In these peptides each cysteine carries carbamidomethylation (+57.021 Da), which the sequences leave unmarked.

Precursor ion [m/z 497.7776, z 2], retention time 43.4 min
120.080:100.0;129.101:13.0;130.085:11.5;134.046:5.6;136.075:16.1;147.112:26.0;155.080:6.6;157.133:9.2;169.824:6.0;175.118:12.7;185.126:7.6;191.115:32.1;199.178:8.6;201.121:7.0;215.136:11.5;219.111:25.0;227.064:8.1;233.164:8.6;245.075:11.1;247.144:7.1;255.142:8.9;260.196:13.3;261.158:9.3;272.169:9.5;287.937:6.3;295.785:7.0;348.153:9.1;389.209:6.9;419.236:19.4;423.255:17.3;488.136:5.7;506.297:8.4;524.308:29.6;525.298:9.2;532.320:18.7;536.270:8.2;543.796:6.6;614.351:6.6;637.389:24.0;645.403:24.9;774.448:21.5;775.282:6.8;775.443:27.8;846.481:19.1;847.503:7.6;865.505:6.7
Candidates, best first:
1) EDLLTYLK - very high
Modified residues: none
Molecular formula: C46H75N9O15
Theoretical neutral mass: 993.5383 Da
Precursor mass error: +2.4 ppm
Share of listed intensity explained: 29%
Measured neutral mass: 993.541 Da
Order not shown by the fragments: none
Annotated peaks:
129.101,y1-H2O
130.085,y1-NH3
136.075,Imm-Y
147.112,y1
227.064,b2-H2O
245.075,b2
260.196,y2
423.255,y3
506.297,y4-H2O
524.308,y4
637.389,y5
847.503,y7-H2O
865.505,y7
Looks chimeric with: FAELIFPR [z=2] - y1 175.118, b2 219.111, y2 272.169, b3 348.153, y3 419.236, y4 532.320, y5 645.403, y6 774.448

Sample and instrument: Digestion of the proteins employed trypsin. MS/MS on Orbitrap Exploris 480, fragmentation by HCD.